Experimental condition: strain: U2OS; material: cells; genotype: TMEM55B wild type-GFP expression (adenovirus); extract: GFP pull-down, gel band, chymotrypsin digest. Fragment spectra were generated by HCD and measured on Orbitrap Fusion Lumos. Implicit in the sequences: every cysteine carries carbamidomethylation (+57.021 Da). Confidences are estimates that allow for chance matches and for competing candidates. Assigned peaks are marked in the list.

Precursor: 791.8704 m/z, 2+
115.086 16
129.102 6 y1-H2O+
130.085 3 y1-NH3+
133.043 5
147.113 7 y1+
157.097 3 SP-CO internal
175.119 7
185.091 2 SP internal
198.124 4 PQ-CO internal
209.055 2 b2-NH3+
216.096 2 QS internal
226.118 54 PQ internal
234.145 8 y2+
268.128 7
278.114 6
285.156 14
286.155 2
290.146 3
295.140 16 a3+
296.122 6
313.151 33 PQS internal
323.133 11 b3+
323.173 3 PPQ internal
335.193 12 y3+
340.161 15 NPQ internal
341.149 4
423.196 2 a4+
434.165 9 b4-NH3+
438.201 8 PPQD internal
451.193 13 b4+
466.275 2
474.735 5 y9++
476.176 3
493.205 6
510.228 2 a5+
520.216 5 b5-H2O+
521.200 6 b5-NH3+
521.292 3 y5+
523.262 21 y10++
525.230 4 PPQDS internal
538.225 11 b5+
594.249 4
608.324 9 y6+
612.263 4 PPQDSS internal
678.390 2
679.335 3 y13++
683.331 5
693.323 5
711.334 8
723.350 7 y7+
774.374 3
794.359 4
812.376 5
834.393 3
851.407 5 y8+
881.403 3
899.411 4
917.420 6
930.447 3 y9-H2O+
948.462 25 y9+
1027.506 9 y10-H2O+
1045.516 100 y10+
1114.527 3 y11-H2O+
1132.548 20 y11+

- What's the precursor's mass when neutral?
  In daltons, 1581.726, from (m/z − 1.00728) × 2.

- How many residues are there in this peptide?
  It has 15 residues.

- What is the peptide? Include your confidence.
  [Gln->pyro-Glu]-QNPQSPPQDSSVTSK
P(correct): 99%

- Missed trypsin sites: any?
  It has none.

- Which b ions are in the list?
  b3, b4 and b5.

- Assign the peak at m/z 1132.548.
  The ion y11+ gives the peak at m/z 1132.548; it corresponds to the last 11 residues (SPPQDSSVTSK), charge 1+.

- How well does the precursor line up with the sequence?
  The deviation from the calculated m/z of 791.8708 is -0.5 ppm.